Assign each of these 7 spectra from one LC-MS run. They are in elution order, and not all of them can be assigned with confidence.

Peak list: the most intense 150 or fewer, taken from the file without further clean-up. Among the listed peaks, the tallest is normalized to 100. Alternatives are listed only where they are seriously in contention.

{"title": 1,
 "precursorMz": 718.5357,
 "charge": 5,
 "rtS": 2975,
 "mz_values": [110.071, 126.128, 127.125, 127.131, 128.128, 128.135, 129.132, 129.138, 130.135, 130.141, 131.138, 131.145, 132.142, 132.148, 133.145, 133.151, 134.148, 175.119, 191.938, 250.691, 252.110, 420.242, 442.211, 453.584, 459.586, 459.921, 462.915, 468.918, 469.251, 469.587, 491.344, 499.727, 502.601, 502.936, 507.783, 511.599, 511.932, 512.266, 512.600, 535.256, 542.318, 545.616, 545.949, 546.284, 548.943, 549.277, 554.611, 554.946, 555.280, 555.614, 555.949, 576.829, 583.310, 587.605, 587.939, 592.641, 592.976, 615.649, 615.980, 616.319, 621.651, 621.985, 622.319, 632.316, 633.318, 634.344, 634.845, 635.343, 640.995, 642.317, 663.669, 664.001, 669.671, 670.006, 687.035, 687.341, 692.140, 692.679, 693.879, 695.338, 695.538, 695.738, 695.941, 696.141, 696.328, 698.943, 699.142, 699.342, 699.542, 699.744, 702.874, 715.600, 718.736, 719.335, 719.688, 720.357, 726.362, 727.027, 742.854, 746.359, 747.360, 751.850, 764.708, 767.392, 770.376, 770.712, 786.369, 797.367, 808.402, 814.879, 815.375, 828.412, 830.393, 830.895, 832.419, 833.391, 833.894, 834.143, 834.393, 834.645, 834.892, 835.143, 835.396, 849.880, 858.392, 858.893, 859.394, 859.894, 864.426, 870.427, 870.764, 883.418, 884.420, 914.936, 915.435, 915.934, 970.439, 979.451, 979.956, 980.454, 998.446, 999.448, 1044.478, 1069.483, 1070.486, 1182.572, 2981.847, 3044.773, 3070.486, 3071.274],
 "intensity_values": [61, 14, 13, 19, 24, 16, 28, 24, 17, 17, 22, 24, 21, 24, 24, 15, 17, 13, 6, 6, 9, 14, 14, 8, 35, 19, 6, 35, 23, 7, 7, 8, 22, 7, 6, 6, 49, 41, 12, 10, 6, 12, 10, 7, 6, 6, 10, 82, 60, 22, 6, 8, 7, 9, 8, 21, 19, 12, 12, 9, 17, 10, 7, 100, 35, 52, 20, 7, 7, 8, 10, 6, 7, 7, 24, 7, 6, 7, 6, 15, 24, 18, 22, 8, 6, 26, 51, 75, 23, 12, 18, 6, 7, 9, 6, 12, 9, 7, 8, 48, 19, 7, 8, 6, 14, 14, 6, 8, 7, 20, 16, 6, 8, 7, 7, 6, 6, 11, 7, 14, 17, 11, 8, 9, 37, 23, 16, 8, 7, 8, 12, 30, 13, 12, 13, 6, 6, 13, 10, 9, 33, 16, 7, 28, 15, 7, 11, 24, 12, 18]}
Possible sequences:
  (+304.21)-DGSSK(+304.21)S(+79.97)DHEELSGSSTNLADHNPSSWR: 0.60
  (+304.21)-DGS(+79.97)SK(+304.21)SDHEELSGSSTNLADHNPSSWR: 0.25
  (+304.21)-DGSS(+79.97)K(+304.21)SDHEELSGSSTNLADHNPSSWR: 0.15
Peak annotations, taking the likeliest candidate: Imm-H 110.07 | reporter ion 126.13 | reporter ion 127.13 | reporter ion 127.13 | reporter ion 128.13 | reporter ion 128.14 | reporter ion 129.13 | reporter ion 129.14 | reporter ion 130.14 | reporter ion 130.14 | reporter ion 131.14 | reporter ion 131.15 | reporter ion 132.14 | reporter ion 132.15 | reporter ion 133.15 | reporter ion 133.15 | reporter ion 134.15 | y1+ 175.12 | int HN 252.11 | b1+ 420.24 | y7++ 442.21 | y8++ 499.73 | y4+ 535.26 | b5++ 542.32 | b6-H3PO4++ 576.83 | b10+++ 587.61 | b10+++ isotope 587.94 | y5+ 632.32 | y5+ isotope 633.32 | b7-H3PO4++ 634.34 | b7-H3PO4++ isotope 634.85 | b7-H3PO4++ 2nd isotope 635.34 | int SK(+304.21)S(+79.97) 687.34 | y19+++ 696.33 | precursor-H3PO4^5 698.94 | precursor-H3PO4^5 isotope 699.14 | y12++ 699.34 | b8-H3PO4++ 702.87 | y13++ 742.85 | y6+ 746.36 | y6+ isotope 747.36 | b8++ 751.85 | b9-H3PO4++ 767.39 | y14++ 786.37 | y15++ 814.88 | y15++ isotope 815.38 | y16-NH3++ 849.88 | y16++ 858.39 | y16++ isotope 858.89 | y16++ 2nd isotope 859.39 | y16++ 3rd isotope 859.89 | y7+ 883.42 | y7+ isotope 884.42 | y17++ 914.94 | y17++ isotope 915.44 | y17++ 2nd isotope 915.93 | y18-H2O++ 970.44 | y18++ 979.45 | y18++ isotope 979.96 | y18++ 2nd isotope 980.45 | y8+ 998.45 | y8+ isotope 999.45 | b14-NH3++ 1044.48 | y9+ 1069.48 | y9+ isotope 1070.49 | y10+ 1182.57

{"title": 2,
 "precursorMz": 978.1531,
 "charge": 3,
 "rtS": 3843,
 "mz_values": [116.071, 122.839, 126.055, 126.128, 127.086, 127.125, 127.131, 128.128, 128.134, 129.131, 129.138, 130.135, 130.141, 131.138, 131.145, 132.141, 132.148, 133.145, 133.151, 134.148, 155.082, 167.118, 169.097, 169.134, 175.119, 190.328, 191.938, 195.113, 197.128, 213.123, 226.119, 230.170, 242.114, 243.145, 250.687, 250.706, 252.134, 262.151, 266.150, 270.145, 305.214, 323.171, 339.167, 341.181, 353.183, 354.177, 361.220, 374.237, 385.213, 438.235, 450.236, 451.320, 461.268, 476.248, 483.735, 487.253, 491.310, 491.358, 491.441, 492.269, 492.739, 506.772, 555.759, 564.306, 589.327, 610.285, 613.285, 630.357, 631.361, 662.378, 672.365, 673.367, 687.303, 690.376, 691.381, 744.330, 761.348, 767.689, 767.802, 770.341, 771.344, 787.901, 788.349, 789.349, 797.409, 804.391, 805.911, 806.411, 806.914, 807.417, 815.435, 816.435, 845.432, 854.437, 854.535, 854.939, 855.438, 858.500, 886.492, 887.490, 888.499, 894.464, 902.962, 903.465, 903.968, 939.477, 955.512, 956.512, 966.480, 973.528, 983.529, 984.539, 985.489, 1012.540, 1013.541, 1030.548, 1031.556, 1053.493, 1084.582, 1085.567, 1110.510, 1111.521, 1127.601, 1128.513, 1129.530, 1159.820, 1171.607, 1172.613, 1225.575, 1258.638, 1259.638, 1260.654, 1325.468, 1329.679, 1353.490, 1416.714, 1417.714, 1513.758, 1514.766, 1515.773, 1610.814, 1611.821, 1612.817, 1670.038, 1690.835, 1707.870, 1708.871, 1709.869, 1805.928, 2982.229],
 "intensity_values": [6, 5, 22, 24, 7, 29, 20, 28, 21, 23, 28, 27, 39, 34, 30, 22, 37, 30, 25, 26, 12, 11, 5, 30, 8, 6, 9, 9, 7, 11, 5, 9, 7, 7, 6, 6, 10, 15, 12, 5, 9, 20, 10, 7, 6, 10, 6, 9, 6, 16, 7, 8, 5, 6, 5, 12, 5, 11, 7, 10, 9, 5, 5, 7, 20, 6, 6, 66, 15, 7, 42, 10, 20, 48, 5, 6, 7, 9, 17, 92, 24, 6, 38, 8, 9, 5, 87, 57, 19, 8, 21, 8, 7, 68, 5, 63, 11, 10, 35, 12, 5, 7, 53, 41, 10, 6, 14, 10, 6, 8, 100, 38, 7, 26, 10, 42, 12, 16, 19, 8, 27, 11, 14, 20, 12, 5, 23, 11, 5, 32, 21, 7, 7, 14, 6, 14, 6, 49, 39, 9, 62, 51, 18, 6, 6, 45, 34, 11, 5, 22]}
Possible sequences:
  (+304.21)-S(+79.97)SGATPVSGPPPPSASSTPAGQPTAVSR: 0.90
  (+304.21)-SS(+79.97)GATPVSGPPPPSASSTPAGQPTAVSR: 0.10
Theoretical neutral mass: 2931.4300 Da | Stretches of unproven order: S1-A4, P6-G9, P19-A20, G21-Q22, P23-A25
Peak annotations, taking the likeliest candidate: reporter ion 126.13 | int GP-CO 127.09 | reporter ion 127.13 | reporter ion 127.13 | reporter ion 128.13 | reporter ion 128.13 | reporter ion 129.13 | reporter ion 129.14 | reporter ion 130.14 | reporter ion 130.14 | reporter ion 131.14 | reporter ion 131.15 | reporter ion 132.14 | reporter ion 132.15 | reporter ion 133.15 | reporter ion 133.15 | reporter ion 134.15 | int GP 155.08 | int PP-CO 167.12 | int PA 169.10 | int PV-CO 169.13 | y1+ 175.12 | int PP 195.11 | int PV 197.13 | int QP 226.12 | int SGP 242.11 | int GPP 252.13 | y2+ 262.15 | int ATP 270.15 | intact tag 305.21 | int SGPP 339.17 | int PVSG 341.18 | int PPSA 353.18 | int PAGQ 354.18 | y3+ 361.22 | int PVSGP 438.24 | int PPPSA 450.24 | b2-H3PO4+ 461.27 | int PPPPS 476.25 | y10++ 492.27 | b4-H3PO4+ 589.33 | y6+ 630.36 | y6+ isotope 631.36 | b4+ 687.30 | b5-H3PO4+ 690.38 | b5-H3PO4+ isotope 691.38 | b5-H2O+ 770.34 | b5-H2O+ isotope 771.34 | b5+ 788.35 | b5+ isotope 789.35 | y17++ 805.91 | y17++ isotope 806.41 | y17++ 2nd isotope 806.91 | y17++ 3rd isotope 807.42 | y8+ 815.44 | y8+ isotope 816.44 | y18-H2O++ 845.43 | y18++ 854.44 | y18++ isotope 854.94 | y18++ 2nd isotope 855.44 | y19++ 902.96 | y19++ isotope 903.47 | y19++ 2nd isotope 903.97 | b8-H3PO4+ 973.53 | y10+ 983.53 | y10+ isotope 984.54 | b9-H3PO4+ 1030.55 | b9-H3PO4+ isotope 1031.56 | b8-H2O+ 1053.49 | y11+ 1084.58 | b9-H2O+ 1110.51 | b9-H2O+ isotope 1111.52 | b10-H3PO4+ 1127.60 | y12+ 1171.61 | y12+ isotope 1172.61 | b10+ 1225.58 | y13+ 1258.64 | y13+ isotope 1259.64 | y14+ 1329.68 | y15+ 1416.71 | y15+ isotope 1417.71 | y16+ 1513.76 | y16+ isotope 1514.77 | y16+ 2nd isotope 1515.77 | y17+ 1610.81 | y17+ isotope 1611.82 | y17+ 2nd isotope 1612.82 | y18-NH3+ 1690.84 | y18+ 1707.87 | y18+ isotope 1708.87 | y18+ 2nd isotope 1709.87

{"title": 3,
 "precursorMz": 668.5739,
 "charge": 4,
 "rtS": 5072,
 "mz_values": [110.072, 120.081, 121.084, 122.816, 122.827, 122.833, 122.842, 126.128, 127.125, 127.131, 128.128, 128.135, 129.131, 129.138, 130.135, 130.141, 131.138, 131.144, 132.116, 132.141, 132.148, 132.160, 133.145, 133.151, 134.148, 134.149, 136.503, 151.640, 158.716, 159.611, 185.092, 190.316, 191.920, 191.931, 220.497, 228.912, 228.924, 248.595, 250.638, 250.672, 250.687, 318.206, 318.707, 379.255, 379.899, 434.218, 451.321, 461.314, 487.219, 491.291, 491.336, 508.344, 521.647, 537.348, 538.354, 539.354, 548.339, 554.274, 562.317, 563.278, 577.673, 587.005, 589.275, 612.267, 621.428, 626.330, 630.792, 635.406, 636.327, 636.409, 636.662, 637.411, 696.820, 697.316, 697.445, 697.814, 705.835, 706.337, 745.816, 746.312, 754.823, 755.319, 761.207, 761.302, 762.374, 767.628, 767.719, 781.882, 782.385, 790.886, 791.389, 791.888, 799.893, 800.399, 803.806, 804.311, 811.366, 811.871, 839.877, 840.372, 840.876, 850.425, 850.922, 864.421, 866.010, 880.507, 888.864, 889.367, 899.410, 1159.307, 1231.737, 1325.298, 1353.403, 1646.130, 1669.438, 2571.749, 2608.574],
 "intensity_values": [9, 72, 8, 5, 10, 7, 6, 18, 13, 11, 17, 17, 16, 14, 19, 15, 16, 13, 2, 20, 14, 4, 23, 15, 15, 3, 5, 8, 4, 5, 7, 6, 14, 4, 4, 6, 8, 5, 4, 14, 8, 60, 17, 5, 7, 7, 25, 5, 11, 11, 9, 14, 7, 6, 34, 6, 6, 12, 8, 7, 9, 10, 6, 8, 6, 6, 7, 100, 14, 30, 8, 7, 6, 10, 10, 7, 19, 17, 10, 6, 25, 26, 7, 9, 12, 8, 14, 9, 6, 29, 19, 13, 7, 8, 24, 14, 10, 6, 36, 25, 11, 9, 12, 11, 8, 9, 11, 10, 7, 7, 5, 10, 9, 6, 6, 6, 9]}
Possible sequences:
  (+304.21)-RVHS(+79.97)DS(+79.97)ETDDIGFIPSK(+304.21): 0.90
  (+304.21)-RVHSDS(+79.97)ET(+79.97)DDIGFIPSK(+304.21): 0.05
Theoretical neutral mass: 2670.2589 Da | Stretches of unproven order: V2-H3, S4-D10, I11-G12, F13-I14
Peak annotations, taking the likeliest candidate: Imm-H 110.07 | Imm-F 120.08 | Imm-F isotope 121.08 | reporter ion 126.13 | reporter ion 127.13 | reporter ion 127.13 | reporter ion 128.13 | reporter ion 128.14 | reporter ion 129.13 | reporter ion 129.14 | reporter ion 130.14 | reporter ion 130.14 | reporter ion 131.14 | reporter ion 131.14 | reporter ion 132.14 | reporter ion 132.15 | reporter ion 133.15 | reporter ion 133.15 | reporter ion 134.15 | reporter ion 134.15 | int PS 185.09 | y3++ 318.21 | y3++ isotope 318.71 | y1+ 451.32 | b1+ 461.31 | y2+ 538.35 | y2+ isotope 539.35 | b7-H3PO4++ 589.28 | y3+ 635.41 | y3+ isotope 636.41 | y3+ 2nd isotope 637.41 | b9-H3PO4++ 697.32 | b3+ 697.45 | b9-H3PO4++ isotope 697.81 | b10-H3PO4++ 754.82 | b10-H3PO4++ isotope 755.32 | b10++ 803.81 | b10++ isotope 804.31 | b11-H3PO4++ 811.37 | b11-H3PO4++ isotope 811.87 | b12-H3PO4++ 839.88 | b12-H3PO4++ isotope 840.37 | b12-H3PO4++ 2nd isotope 840.88 | b12++ 888.86 | b12++ isotope 889.37

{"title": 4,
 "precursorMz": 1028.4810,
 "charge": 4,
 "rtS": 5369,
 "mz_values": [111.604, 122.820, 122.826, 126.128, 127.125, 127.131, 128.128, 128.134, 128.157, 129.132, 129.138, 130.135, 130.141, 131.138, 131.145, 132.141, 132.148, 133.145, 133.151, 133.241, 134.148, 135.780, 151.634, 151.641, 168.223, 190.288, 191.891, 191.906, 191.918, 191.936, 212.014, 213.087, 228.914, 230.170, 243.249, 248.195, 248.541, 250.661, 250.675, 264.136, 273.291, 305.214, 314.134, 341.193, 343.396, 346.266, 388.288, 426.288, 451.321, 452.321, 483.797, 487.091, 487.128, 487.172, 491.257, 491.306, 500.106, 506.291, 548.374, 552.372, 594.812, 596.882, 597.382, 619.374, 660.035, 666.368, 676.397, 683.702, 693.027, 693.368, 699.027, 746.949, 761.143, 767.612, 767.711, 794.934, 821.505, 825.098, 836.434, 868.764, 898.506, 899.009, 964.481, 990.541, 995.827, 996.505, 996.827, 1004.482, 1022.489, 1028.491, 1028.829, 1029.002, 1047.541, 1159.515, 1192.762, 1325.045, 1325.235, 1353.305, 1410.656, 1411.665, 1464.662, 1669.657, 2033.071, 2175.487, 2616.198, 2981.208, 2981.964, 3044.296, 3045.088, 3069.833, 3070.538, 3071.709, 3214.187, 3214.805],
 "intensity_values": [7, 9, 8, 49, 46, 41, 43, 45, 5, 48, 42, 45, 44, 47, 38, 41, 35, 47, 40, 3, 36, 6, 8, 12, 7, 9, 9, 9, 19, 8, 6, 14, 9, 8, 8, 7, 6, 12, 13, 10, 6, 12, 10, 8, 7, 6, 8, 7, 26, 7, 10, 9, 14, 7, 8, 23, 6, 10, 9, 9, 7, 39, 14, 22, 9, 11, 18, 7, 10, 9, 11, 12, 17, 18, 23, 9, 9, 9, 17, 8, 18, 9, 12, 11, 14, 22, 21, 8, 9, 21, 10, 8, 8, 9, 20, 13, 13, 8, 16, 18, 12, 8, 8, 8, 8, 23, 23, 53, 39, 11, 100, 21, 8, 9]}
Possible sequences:
  (+304.21)-GGSLGC(+57.02)QTETDPDTQS(+79.97)PPYM(+15.99)GATS(+79.97)PPK(+304.21)DK(+304.21): 0.50
  (+304.21)-GGSLGC(+57.02)QTETDPDTQSPPY(+79.97)M(+15.99)GATS(+79.97)PPK(+304.21)DK(+304.21): 0.10
  (+304.21)-GGSLGC(+57.02)QTETDPDTQS(+79.97)PPYM(+15.99)GAT(+79.97)SPPK(+304.21)DK(+304.21): 0.10
  (+304.21)-GGSLGC(+57.02)QTETDPDT(+79.97)QSPPYM(+15.99)GATS(+79.97)PPK(+304.21)DK(+304.21): 0.05
Peak annotations, taking the likeliest candidate: reporter ion 126.13 | reporter ion 127.13 | reporter ion 127.13 | reporter ion 128.13 | reporter ion 128.13 | reporter ion 129.13 | reporter ion 129.14 | reporter ion 130.14 | reporter ion 130.14 | reporter ion 131.14 | reporter ion 131.15 | reporter ion 132.14 | reporter ion 132.15 | reporter ion 133.15 | reporter ion 133.15 | reporter ion 134.15 | intact tag 305.21 | y1+ 451.32 | y1+ isotope 452.32 | b3+ 506.29 | y5++ 596.88 | y5++ isotope 597.38 | b4+ 619.37 | b5+ 676.40 | y9++ 794.93 | b6+ 836.43 | b7+ 964.48 | y5+ 1192.76 | b11+ 1410.66 | b11+ isotope 1411.67

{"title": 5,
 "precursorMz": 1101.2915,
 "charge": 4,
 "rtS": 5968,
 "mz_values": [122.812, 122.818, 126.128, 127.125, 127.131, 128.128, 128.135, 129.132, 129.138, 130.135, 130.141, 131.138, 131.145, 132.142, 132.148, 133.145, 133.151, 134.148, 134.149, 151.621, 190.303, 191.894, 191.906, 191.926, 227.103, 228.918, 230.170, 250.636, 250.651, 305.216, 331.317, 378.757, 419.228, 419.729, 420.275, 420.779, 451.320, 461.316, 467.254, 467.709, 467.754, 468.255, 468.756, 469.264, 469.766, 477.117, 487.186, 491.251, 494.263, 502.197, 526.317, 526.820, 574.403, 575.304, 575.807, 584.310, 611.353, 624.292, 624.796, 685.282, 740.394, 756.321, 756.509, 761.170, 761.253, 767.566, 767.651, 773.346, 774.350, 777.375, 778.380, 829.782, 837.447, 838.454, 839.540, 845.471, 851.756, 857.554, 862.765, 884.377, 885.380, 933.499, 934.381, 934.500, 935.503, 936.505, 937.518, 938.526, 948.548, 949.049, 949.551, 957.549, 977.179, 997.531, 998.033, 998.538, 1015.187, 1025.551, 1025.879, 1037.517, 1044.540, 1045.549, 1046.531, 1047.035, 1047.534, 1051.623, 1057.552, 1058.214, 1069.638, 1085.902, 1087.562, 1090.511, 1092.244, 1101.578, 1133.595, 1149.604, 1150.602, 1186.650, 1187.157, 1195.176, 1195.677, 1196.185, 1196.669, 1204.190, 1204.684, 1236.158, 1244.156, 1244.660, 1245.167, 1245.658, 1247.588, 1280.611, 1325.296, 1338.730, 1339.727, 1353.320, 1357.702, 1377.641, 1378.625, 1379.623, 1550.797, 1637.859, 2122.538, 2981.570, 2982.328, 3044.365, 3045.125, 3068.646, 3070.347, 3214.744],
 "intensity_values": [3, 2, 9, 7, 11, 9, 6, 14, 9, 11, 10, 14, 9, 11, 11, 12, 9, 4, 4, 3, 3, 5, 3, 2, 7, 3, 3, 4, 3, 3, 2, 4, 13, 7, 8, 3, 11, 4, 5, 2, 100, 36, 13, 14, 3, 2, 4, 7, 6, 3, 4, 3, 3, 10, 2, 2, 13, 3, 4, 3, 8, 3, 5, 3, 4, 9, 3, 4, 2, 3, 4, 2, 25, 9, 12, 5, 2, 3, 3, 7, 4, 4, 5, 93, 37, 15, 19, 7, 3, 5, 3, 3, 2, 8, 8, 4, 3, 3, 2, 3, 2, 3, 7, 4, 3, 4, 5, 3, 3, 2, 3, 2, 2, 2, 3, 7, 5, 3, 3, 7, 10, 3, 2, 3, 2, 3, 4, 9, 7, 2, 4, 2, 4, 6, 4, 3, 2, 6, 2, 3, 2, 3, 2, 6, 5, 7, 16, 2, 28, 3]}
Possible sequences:
  (+304.21)-RLS(+79.97)LT(+79.97)PDPEK(+304.21)GEPPALDPESQGGEAQPPEC(+57.02)K(+304.21): 0.99
Theoretical neutral mass: 4401.1422 Da | Stretches of unproven order: S3-D7, P8-E12, P13-E24, A25-Q26
Peak annotations: reporter ion 126.13 | reporter ion 127.13 | reporter ion 127.13 | reporter ion 128.13 | reporter ion 128.14 | reporter ion 129.13 | reporter ion 129.14 | reporter ion 130.14 | reporter ion 130.14 | reporter ion 131.14 | reporter ion 131.15 | reporter ion 132.14 | reporter ion 132.15 | reporter ion 133.15 | reporter ion 133.15 | reporter ion 134.15 | reporter ion 134.15 | int PE 227.10 | intact tag 305.22 | b4-H3PO4++ 378.76 | y4++ 419.23 | y4++ isotope 419.73 | y1+ 451.32 | b1+ 461.32 | y5++ 467.75 | y5++ isotope 468.26 | y5++ 2nd isotope 468.76 | int PPALD 494.26 | b2+ 574.40 | b7-H3PO4++ 575.30 | b7-H3PO4++ isotope 575.81 | y2+ 611.35 | b7++ 624.29 | b7++ isotope 624.80 | y3+ 740.39 | b4-H3PO4+ 756.51 | y4+ 837.45 | y4+ isotope 838.45 | int PEK(+304.21)GE 845.47 | y5+ 934.50 | y5+ isotope 935.50 | y5+ 2nd isotope 936.51 | b5-H3PO4+ 937.52 | b5-H3PO4+ isotope 938.53 | b12-H3PO4++ 997.53 | b12-H3PO4++ isotope 998.03 | b12-H3PO4++ 2nd isotope 998.54 | b12-H2O++ 1037.52 | y6-H2O+ 1044.54 | b12++ 1046.53 | b12++ isotope 1047.04 | b12++ 2nd isotope 1047.53 | y7+ 1133.60 | b7-H3PO4+ 1149.60 | b7-H3PO4+ isotope 1150.60 | b16-H3PO4++ 1186.65 | b16-H3PO4++ isotope 1187.16 | b17-H3PO4++ 1244.16 | b17-H3PO4++ isotope 1244.66 | b17-H3PO4++ 2nd isotope 1245.17 | b17-H3PO4++ 3rd isotope 1245.66 | b7+ 1247.59

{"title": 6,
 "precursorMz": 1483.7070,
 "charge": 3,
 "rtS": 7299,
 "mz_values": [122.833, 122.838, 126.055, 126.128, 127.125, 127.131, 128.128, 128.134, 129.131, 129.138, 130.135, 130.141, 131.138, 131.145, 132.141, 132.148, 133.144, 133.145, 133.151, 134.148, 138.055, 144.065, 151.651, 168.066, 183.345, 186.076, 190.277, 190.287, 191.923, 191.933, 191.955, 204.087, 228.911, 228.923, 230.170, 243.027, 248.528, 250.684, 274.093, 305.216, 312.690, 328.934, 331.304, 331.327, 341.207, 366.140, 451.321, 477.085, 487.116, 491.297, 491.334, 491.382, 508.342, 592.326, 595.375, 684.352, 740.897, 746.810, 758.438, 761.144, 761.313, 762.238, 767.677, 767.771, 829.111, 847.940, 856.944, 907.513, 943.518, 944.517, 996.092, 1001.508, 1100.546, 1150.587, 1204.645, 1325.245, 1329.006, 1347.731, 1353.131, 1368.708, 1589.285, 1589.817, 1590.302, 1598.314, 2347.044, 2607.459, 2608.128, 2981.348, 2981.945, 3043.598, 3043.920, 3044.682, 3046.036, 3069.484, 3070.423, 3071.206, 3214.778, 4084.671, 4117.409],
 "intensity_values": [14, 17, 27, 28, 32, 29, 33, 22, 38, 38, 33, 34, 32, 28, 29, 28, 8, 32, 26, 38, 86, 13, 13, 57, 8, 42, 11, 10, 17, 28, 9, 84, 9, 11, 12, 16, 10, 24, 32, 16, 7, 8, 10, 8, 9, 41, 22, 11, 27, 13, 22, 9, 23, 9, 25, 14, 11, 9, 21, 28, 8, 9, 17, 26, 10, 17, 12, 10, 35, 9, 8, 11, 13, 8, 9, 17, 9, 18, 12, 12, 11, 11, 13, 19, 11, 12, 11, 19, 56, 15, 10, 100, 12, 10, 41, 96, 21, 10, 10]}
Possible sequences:
  (+304.21)-K(+304.21)EDSDDS(+79.97)LVDYGEGVNGQFNEDGSFIGQYSGK(+304.21): 0.85
Theoretical neutral mass: 4448.0791 Da | Stretches of unproven order: K1-D3, S4-D5, D6-D22, G23-I26, G27-Q28
Peak annotations: reporter ion 126.13 | reporter ion 127.13 | reporter ion 127.13 | reporter ion 128.13 | reporter ion 128.13 | reporter ion 129.13 | reporter ion 129.14 | reporter ion 130.14 | reporter ion 130.14 | reporter ion 131.14 | reporter ion 131.15 | reporter ion 132.14 | reporter ion 132.15 | reporter ion 133.14 | reporter ion 133.15 | reporter ion 133.15 | reporter ion 134.15 | intact tag 305.22 | y1+ 451.32 | b3++ 491.30 | y2+ 508.34 | b5++ 592.33 | y3+ 595.38 | b7-H3PO4++ 684.35 | b8-H3PO4++ 740.90 | y4+ 758.44 | b10-H3PO4++ 847.94 | y6+ 943.52 | y6+ isotope 944.52 | b15-H3PO4++ 1100.55 | y10+ 1347.73

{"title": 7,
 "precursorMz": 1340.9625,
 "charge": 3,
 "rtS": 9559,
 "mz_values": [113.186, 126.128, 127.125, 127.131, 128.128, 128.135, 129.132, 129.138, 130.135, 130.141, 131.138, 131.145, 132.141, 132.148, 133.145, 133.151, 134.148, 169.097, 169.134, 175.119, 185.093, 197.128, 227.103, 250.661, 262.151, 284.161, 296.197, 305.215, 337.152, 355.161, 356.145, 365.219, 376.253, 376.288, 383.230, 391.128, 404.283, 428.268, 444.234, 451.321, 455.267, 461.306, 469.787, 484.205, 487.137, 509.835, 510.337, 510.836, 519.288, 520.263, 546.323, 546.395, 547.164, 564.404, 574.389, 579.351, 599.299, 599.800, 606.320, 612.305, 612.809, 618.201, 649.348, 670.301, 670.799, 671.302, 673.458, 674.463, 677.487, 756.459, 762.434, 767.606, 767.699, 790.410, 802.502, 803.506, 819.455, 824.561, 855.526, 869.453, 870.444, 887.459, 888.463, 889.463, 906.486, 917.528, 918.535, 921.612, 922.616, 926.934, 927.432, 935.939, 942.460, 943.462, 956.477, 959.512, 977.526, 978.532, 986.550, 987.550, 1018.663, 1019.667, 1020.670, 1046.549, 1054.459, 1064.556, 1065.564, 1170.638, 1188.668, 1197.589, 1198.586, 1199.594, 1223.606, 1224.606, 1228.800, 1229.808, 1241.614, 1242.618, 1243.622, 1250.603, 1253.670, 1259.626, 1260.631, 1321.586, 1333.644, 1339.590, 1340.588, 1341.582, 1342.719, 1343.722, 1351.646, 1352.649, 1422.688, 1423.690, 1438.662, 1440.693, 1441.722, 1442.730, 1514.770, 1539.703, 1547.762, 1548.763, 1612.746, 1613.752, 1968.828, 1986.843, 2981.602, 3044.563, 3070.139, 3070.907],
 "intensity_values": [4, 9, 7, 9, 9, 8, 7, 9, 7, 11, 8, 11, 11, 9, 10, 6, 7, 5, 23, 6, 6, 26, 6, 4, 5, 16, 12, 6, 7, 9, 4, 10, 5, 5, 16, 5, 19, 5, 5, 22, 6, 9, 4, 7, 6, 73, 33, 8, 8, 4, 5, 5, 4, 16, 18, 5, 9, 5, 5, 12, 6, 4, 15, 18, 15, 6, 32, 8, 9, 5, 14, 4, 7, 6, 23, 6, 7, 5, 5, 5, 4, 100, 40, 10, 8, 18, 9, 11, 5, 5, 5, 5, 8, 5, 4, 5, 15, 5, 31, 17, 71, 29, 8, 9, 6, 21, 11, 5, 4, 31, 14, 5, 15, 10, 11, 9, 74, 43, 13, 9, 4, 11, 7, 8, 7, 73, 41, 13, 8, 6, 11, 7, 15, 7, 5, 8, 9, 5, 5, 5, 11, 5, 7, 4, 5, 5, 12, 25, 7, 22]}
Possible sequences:
  (+304.21)-VGLVEDS(+79.97)PSTAGDGDDSPVVSLTVPSTS(+79.97)PPSSSGLSR: 0.95
Theoretical neutral mass: 4019.8462 Da | Stretches of unproven order: S7-A11, G12-D13, G14-S17, P18-L22, P25-T27, P30-S31, S33-L35
Peak annotations: reporter ion 126.13 | reporter ion 127.13 | reporter ion 127.13 | reporter ion 128.13 | reporter ion 128.14 | reporter ion 129.13 | reporter ion 129.14 | reporter ion 130.14 | reporter ion 130.14 | reporter ion 131.14 | reporter ion 131.15 | reporter ion 132.14 | reporter ion 132.15 | reporter ion 133.15 | reporter ion 133.15 | reporter ion 134.15 | int PV-CO 169.13 | y1+ 175.12 | int PS 185.09 | int PV 197.13 | y2+ 262.15 | int SPV 284.16 | int PVV 296.20 | intact tag 305.22 | a1+ 376.29 | int SPVV 383.23 | b1+ 404.28 | y9++ 444.23 | b2+ 461.31 | y5+ 519.29 | a3+ 546.40 | b3+ 574.39 | y6+ 606.32 | y13++ 670.30 | y13++ isotope 670.80 | y13++ 2nd isotope 671.30 | b4+ 673.46 | b4+ isotope 674.46 | y8+ 790.41 | b5+ 802.50 | b5+ isotope 803.51 | y9-H2O+ 869.45 | y9+ 887.46 | y9+ isotope 888.46 | y9+ 2nd isotope 889.46 | b6+ 917.53 | b6+ isotope 918.54 | y10-H3PO4+ 956.48 | b7-H3PO4+ 986.55 | b7-H3PO4+ isotope 987.55 | y10+ 1054.46 | b9-H3PO4+ 1170.64 | y13-H3PO4+ 1241.61 | y13-H3PO4+ isotope 1242.62 | y13-H3PO4+ 2nd isotope 1243.62 | b9-H2O+ 1250.60 | y13-H2O+ 1321.59 | b11-H3PO4+ 1342.72 | b11-H3PO4+ isotope 1343.72 | b10-H2O+ 1351.65 | b10-H2O+ isotope 1352.65 | b11-H2O+ 1422.69 | b11-H2O+ isotope 1423.69 | y14+ 1438.66 | b11+ 1440.69 | y15-H3PO4+ 1441.72 | y15-H3PO4+ isotope 1442.73 | b13-H3PO4+ 1514.77 | y15+ 1539.70 | b13+ 1612.75 | b13+ isotope 1613.75 | b17-H2O+ 1968.83 | b17+ 1986.84

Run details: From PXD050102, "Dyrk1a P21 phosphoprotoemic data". The sample was obtained from Mus musculus. Recorded for this sample: material: whole brain; time: postnatal day 21; extract: phosphopeptide immunoaffinity enrichment. Protein cleavage by trypsin. The spectra come from Orbitrap Fusion, and fragmentation was by HCD.